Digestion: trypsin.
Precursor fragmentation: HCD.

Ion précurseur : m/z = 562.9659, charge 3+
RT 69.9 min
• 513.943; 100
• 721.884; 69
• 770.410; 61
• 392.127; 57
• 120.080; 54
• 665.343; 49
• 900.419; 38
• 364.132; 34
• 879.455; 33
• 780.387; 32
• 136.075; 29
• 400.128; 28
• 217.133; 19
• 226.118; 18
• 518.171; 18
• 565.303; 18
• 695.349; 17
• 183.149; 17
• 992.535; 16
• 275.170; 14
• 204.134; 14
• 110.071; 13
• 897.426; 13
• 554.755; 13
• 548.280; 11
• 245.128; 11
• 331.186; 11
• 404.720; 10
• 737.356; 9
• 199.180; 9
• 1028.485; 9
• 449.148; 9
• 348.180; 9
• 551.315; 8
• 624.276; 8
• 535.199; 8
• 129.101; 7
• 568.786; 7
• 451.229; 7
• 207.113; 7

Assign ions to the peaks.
[(204.134, "y2 +GK"), (275.170, "y3 +A"), (551.315, "y5 +YL"), (780.387, "y7 +ND"), (879.455, "y8 +V"), (992.535, "y9 +L"), (565.303, "y10++ +H"), (665.343, "y12++ +AE"), (721.884, "y13++ +I"), (770.410, "y14++ +P"), (513.943, "y14+++"), (245.128, "b2 +FP"), (695.349, "b6"), (348.180, "b6++"), (404.720, "b7++ +L"), (568.786, "b10++ +VND"), (129.101, "y1-H2O"), (217.133, "a2"), (451.229, "int IAEH"), (548.280, "int PIAEH"), (110.071, "Imm-H"), (120.080, "Imm-F"), (136.075, "Imm-Y")]

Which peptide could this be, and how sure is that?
{"FPIAEHLVNDYLAGK": "99%"}